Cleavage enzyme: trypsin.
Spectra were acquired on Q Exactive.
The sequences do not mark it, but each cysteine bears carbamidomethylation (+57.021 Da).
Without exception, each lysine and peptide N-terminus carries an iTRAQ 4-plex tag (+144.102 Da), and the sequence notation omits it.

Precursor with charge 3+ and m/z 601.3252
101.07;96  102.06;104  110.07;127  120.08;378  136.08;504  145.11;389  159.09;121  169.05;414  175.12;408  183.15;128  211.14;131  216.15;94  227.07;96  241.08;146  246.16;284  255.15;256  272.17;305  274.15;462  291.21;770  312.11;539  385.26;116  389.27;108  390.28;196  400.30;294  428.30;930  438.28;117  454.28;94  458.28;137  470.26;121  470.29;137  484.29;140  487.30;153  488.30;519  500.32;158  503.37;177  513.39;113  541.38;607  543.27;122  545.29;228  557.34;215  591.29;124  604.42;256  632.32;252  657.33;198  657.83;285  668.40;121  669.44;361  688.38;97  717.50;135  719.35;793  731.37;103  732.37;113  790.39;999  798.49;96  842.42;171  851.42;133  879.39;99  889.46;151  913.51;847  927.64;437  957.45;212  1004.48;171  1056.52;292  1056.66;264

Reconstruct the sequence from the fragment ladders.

With a charge of 3+, the precursor at m/z 601.3252 amounts to 1800.954 Da as a neutral molecule.

y ions in order from the C-terminus, measured from water plus a proton (19.018):
y1 175.12: +156.10 = R
y2 272.17: +97.05 = P
y3 385.26: +113.09 = L/I
y4 545.29: +160.03 = C(+57.02)
y5 632.32: +87.03 = S
y6 719.35: +87.03 = S
y7 790.39: +71.04 = A
y8 889.46: +99.07 = V
y9 1004.48: +115.02 = D
The whole peptide (MH+) lies 797.48 above the last y ion, matching a gap (residues unknown)

The b series is read from the N-terminus and starts from a proton (1.007):
b? 428.30: +427.29 = a gap (residues unknown)
b? 541.38: +113.08 = L/I
b? 669.44: +128.06 = Q
b? 798.49: +129.05 = E
b? 913.51: +115.02 = D

Putting the steps together: [427.29 Da]LQEDVASSCLPR. This is not a full sequence. Read L as L or I.

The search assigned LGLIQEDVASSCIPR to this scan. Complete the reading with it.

[iTRAQ4plex]-LGL weighs 427.292, for the gap of 427.29.
Calculated mass 1800.953 Da; observed 1800.954 Da.

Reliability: near certain, 99%
Interpreted peaks: 790.39 = y7+; 428.30 = b3+; 913.51 = b7+; 719.35 = y6+; 541.38 = b4+; 175.12 = y1+; 145.11 = intact tag; 669.44 = b5+; 272.17 = y2+; 400.30 = a3+; 255.15 = y2-NH3+; 632.32 = y5+; 545.29 = y4+; 1004.48 = y9+; 889.46 = y8+; 385.26 = y3+; 513.39 = a4+; 102.06 = immonium E; 101.07 = immonium Q; 798.49 = b6+